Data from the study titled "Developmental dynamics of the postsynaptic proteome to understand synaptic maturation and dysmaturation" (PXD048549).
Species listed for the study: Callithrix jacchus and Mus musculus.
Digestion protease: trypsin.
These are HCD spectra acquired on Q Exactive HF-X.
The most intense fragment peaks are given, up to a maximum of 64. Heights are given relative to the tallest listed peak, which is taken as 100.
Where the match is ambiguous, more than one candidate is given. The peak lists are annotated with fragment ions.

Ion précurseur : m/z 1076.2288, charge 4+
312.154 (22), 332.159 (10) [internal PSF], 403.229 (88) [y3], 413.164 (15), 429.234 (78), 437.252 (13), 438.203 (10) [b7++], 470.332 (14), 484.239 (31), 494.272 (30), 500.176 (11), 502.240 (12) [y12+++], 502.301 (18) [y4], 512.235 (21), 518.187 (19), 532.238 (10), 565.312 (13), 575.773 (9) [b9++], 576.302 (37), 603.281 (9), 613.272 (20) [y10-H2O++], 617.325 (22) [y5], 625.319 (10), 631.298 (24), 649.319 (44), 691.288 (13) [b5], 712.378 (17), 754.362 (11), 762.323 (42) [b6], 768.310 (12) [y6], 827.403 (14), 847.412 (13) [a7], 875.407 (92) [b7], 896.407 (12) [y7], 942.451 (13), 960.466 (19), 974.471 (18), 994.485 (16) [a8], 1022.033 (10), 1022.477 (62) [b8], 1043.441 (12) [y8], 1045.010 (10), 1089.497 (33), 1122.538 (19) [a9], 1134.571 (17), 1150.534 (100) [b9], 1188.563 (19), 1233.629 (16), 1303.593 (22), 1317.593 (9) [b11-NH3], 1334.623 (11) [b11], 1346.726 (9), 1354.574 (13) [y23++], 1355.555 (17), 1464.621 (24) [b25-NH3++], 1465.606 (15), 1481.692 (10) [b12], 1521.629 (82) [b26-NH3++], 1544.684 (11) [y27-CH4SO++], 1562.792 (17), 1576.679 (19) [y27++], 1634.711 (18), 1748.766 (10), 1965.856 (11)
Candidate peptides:
1. FRC[Carboxymethyl]PEALFQPSFLGMESC[Carboxymethyl]GIHETTFNSIM[Oxidation]KC[Trioxidation]DVDIR [35%]
2. something else [65%]
Measured neutral mass: 4300.886 Da